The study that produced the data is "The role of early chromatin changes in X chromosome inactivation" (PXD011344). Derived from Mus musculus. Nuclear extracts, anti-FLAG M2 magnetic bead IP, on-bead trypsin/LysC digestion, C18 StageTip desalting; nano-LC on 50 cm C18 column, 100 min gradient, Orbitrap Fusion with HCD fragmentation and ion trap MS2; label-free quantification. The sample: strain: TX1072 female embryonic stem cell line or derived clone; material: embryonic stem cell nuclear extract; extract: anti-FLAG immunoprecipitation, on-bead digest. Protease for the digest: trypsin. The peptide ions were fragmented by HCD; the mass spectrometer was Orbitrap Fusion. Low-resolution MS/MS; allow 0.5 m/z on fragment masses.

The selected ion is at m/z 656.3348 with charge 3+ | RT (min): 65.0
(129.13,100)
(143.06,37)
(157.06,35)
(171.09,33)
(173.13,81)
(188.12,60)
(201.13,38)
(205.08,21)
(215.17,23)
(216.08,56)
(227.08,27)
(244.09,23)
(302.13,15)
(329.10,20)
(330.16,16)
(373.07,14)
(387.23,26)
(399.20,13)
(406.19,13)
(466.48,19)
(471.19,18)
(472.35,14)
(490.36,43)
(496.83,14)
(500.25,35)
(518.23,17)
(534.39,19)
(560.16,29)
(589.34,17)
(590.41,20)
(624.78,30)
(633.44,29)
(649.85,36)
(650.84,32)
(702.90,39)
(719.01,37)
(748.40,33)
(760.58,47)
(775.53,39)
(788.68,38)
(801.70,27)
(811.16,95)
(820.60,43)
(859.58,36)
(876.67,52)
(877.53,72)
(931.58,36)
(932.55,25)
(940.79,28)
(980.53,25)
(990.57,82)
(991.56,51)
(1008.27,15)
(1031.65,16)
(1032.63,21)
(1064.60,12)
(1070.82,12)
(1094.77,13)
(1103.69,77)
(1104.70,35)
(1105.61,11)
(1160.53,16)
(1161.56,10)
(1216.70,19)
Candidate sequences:
1. NTMTDSTILLEDVQKMK - 0.99
PTMs: none
Chemical formula: C82H143N21O30S2
Calculated monoisotopic mass: 1965.9751 Da
Precursor neutral mass: 1965.983 Da
Residues whose order the peaks leave open: N1-T2, S6-T7, K15-K17
Labelled peaks: y1-H2O 129.13, a2 188.12, b2 216.08, b3-H2O 329.10, y3 406.19, y4 534.39, y5 633.44, y12++ 702.90, y6 748.40, y13++ 760.58, y14++ 811.16, y15++ 876.67, y7 877.53, y8 990.57, y8 13C 991.56, y9 1103.69, y9 13C 1104.70, y10 1216.70